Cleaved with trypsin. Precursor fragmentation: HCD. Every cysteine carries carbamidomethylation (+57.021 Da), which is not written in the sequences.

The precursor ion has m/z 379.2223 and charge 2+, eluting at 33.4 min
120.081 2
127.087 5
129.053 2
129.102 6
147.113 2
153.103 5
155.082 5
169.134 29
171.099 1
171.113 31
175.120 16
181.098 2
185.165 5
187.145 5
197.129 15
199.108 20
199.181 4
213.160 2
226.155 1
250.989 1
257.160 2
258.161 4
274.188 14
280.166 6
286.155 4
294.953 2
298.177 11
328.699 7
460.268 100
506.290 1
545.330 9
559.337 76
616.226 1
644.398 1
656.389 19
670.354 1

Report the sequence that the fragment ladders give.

The precursor m/z of 379.2223 at charge 2+ translates to a neutral mass of 756.430 Da.

y series, reading in from the C-terminus, initial value water plus a proton (19.018):
y1 175.120: +156.102 = R
y2 274.188: +99.068 = V
y3 460.268: +186.080 = W
y4 559.337: +99.069 = V
y5 656.389: +97.052 = P
Intact peptide (MH+) less the final y ion: 101.05 = T

b series (read from the N-terminus; start 1.007, a proton):
b2 199.108: +198.101 = a gap that fits P + T (order open)
b3 298.177: +99.069 = V
From the last b ion to the whole peptide (MH+, less water): 441.25 = an unassigned stretch

The spectrum matches TPVWVR, whose calculated mass is 756.428 Da.

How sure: confident, 98%
Fragment matches: 169.134 (int(PV-CO)) | 171.113 (a2) | 175.120 (y1) | 181.098 (b2-H2O) | 197.129 (int(PV)) | 199.108 (b2) | 257.160 (y2-NH3) | 258.161 (int(VW-CO)) | 274.188 (y2) | 286.155 (int(VW)) | 298.177 (b3) | 328.699 (y5 2+) | 460.268 (y3) | 559.337 (y4) | 656.389 (y5)